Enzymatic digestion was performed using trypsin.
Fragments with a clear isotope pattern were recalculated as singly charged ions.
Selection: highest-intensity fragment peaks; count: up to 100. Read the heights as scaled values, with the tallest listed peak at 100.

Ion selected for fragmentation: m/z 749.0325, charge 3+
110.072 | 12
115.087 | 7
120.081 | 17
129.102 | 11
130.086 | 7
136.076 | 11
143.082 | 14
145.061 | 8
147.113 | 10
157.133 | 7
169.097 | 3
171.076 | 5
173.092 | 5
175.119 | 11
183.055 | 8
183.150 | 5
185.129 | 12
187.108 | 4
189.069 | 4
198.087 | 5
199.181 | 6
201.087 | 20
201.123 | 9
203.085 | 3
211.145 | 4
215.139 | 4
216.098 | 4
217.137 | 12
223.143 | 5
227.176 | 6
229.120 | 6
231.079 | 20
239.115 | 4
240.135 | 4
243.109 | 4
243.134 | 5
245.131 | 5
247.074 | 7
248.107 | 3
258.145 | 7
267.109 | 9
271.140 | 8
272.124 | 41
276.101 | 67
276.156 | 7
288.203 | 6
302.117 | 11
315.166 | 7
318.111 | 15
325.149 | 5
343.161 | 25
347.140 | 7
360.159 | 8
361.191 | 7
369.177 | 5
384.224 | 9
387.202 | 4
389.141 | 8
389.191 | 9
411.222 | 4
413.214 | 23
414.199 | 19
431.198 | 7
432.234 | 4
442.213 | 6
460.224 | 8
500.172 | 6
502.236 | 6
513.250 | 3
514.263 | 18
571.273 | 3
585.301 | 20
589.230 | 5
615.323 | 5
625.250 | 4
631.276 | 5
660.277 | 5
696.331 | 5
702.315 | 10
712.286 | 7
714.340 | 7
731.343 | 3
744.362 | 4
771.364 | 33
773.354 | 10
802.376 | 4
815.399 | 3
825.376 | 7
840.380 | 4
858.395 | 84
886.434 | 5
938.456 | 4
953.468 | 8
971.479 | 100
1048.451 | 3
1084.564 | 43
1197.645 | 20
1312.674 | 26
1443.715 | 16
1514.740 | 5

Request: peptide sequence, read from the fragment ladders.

The precursor sits at m/z 749.0325 with charge 3+, so the neutral mass is 2244.076 Da.

y fragments, read from the C-terminus, starting with one water and one proton (19.018):
y1 147.113: +128.095 = K
y2 276.156: +129.043 = E
y3 413.214: +137.058 = H
y4 514.263: +101.049 = T
y5 585.301: +71.038 = A
y6 714.340: +129.039 = E
y7 771.364: +57.024 = G
y8 858.395: +87.031 = S
y9 971.479: +113.084 = L/I
y10 1084.564: +113.085 = L/I
y11 1197.645: +113.081 = L/I
y12 1312.674: +115.029 = D
y13 1443.715: +131.041 = M
y14 1514.740: +71.025 = A
From the last y ion to the whole peptide (MH+): 730.34 = a stretch that the mass alone does not identify

The b series goes from the N-terminus, and its starting value is a proton (1.007):
b2 145.061: +144.054 = perhaps G + S (order unknown)
b3 276.101: +131.040 = M
b5 460.224: +184.123 = perhaps A + L/I (order unknown)
b(n) 731.343: +271.119 = perhaps D + R (order unknown)
b(n) 802.376: +71.033 = A
b(n) 1048.451: +246.075 = perhaps D + M (order unknown)

From these steps alone: (144.054 Da)M(184.123 Da)(271.119 Da)AMDLLLSGEATHEK. Read L as L or I.

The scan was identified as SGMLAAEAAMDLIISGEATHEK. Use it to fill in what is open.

SG weighs 144.053, for the gap of 144.054.
LA weighs 184.121, for the gap of 184.123.
AEA weighs 271.117, for the gap of 271.119.
Total: 2244.077 Da calculated, 2244.076 Da from the precursor.

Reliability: 0.99
Matched peaks: y9 at 971.479, y8 at 858.395, b3 at 276.101, y10 at 1084.564, int(AAE) at 272.124, y7 at 771.364, y12 at 1312.674, int(AAEA) at 343.161, y3 at 413.214, y5 at 585.301, int(AE) at 201.087, y11 at 1197.645, y4 at 514.263, y13 at 1443.715, int(AMD) at 318.111, int(AA) at 143.082, int(LA) at 185.129, imm H at 110.072, int(ML-28) at 217.137, y1-18 at 129.102, y1 at 147.113, int(HE) at 267.109, int(IS) at 201.123, y9-18 at 953.468, b5 at 460.224, b2 at 145.061, int(MDL) at 360.159, y6 at 714.340, y2-18 at 258.145, int(LA-28) at 157.133, int(MD) at 247.074, int(AA-28) at 115.087, y2 at 276.156, int(AMDL) at 431.198, y1-17 at 130.086, b5-18 at 442.213, int(LI-28) at 199.181, int(LI) at 227.176, int(DL) at 229.120, int(AT) at 173.092, int(ML) at 245.131, y6-18 at 696.331, y14 at 1514.740, b9 at 802.376, y8-18 at 840.380, int(TH) at 239.115, int(GM) at 189.069, b8 at 731.343, b6-18 at 513.250, int(AM) at 203.085, a3 at 248.107, b11 at 1048.451